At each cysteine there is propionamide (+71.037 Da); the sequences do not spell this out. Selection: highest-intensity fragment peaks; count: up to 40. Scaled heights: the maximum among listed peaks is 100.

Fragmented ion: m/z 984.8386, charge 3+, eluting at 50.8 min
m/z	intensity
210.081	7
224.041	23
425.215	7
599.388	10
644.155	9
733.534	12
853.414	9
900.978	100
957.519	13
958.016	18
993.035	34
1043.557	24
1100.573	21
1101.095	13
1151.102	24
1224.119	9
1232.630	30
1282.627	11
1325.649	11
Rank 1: GSGTSVYTNTALPPANYQGNNYR[Dimethyl]PLLR (30%)
Labelled peaks:
900.978	y15^2+
957.519	y16^2+
958.016	y16^2+ 13C
993.035	y17^2+
1043.557	y18^2+
1100.573	y19^2+
1151.102	y20^2+
1224.119	y21-NH3^2+
1232.630	y21^2+

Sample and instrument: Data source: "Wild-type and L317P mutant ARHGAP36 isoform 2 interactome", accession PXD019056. Sample: Mus musculus. The peptides result from digestion with trypsin.